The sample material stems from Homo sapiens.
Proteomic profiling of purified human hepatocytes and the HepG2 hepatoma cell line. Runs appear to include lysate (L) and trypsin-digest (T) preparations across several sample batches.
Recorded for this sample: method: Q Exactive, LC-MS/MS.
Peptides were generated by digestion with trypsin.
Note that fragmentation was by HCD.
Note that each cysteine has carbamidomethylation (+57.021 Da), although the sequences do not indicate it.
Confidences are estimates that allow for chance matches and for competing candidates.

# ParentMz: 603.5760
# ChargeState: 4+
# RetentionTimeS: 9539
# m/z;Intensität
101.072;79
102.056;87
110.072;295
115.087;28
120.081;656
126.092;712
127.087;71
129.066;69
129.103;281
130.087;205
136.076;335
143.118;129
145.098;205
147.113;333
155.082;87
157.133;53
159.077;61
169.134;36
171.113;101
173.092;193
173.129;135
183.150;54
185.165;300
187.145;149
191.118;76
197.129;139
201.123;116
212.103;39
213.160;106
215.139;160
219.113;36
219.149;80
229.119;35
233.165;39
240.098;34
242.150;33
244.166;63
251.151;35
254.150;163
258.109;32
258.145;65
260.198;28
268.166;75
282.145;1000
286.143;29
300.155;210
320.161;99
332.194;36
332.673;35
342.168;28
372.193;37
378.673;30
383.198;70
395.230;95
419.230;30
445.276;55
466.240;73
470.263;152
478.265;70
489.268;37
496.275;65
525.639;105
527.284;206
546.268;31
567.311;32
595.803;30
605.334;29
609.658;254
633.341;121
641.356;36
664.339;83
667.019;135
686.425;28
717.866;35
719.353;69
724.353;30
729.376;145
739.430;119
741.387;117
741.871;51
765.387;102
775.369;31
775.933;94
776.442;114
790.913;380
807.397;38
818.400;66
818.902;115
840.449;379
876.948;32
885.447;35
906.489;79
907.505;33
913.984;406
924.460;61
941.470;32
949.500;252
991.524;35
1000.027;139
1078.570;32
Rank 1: [+42.0106]-EKITAFVVERGFGGITHGPPEK
Confidence in the match: strong
Not ruled out: EK[+42.0106]ITAFVVERGFGGITHGPPEK - very weak
Positional isomers that this scan does not fully resolve.
Monoisotopic mass: 2410.2645 Da
Backbone bonds with an ion: 12 of 21
Source protein: Very long-chain specific acyl-CoA dehydrogenase, mitochondrial (ACADVL, P49748)
Organism: Homo sapiens
Order not shown by the fragments: E1-K2, E9-I15, P19-E21
Assignments for the first candidate: 102.056 -> Imm-E, 110.072 -> Imm-H, 120.081 -> Imm-F, 127.087 -> GP-CO internal, 129.103 -> y1-H2O, 130.087 -> y1-NH3, 143.118 -> GI-CO internal, 145.098 -> TA-CO internal, 147.113 -> y1, 155.082 -> GP internal, 171.113 -> GI internal, 173.092 -> TA internal, 187.145 -> IT-CO internal, 191.118 -> AF-CO internal, 197.129 -> IT-H2O internal, 201.123 -> VE-CO internal, 215.139 -> IT internal, 219.113 -> AF internal, 229.119 -> VE internal, 258.145 -> y2-H2O, 282.145 -> b2-H2O, 300.155 -> b2, 320.161 -> TAF internal, 332.673 -> y6++, 383.198 -> y7++, 395.230 -> b3-H2O, 419.230 -> TAFV internal, 470.263 -> y4, 496.275 -> b4-H2O, 527.284 -> y5, 567.311 -> b5-H2O, 609.658 -> y17+++, 633.341 -> y18+++, 664.339 -> y6, 667.019 -> y19+++, 741.387 -> y14++, 765.387 -> y7, 790.913 -> y15++, 840.449 -> y16++, 913.984 -> y17++, 949.500 -> y18++, 1000.027 -> y19++